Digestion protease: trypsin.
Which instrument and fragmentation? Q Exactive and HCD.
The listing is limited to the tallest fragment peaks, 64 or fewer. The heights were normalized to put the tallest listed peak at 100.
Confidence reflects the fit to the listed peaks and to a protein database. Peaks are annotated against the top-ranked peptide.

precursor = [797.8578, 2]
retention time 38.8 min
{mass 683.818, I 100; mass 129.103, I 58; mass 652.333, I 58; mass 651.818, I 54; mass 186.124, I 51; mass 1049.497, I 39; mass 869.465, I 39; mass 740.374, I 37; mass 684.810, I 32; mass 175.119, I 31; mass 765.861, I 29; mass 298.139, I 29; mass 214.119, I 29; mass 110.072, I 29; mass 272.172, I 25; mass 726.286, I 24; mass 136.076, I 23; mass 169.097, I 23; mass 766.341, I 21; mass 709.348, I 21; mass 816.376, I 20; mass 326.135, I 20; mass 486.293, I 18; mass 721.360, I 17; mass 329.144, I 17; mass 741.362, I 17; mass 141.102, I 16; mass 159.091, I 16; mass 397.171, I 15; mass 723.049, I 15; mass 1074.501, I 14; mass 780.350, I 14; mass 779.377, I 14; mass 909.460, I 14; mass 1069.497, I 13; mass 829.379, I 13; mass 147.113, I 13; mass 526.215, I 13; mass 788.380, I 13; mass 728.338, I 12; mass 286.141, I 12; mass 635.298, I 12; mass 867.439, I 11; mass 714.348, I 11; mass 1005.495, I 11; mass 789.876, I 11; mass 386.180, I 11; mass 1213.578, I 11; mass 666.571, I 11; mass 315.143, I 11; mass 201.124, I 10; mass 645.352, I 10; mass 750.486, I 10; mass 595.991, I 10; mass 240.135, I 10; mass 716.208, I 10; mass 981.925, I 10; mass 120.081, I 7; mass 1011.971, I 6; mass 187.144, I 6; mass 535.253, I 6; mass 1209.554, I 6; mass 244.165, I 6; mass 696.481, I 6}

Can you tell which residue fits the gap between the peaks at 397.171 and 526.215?
The interval measures 129.044 and matches glutamate (E), residue mass 129.043.

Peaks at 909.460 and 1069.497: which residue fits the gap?
The two peaks differ by 160.037; this matches cysteine (C) with carbamidomethylation, residue mass 160.031.

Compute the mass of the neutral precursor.
From (m/z − 1.00728) × 2 we get 1593.701 Da.

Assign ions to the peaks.
175.119: y1+
709.348: y5+
909.460: y7+
1069.497: y8+
535.253: y8++
635.298: y10++
683.818: y11++
326.135: b3+
397.171: b4+
526.215: b5+
645.352: y5-CH4SO+
1005.495: y8-CH4SO+
651.818: y11-CH4SO++
298.139: a3+
765.861: p-CH4SO++

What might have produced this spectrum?
(+42.01)-ADPAEC(+57.02)SIKVM(+15.99)C(+57.02)R
Certainty: near certain

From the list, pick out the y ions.
y1, y5, y7, y8, y10 and y11.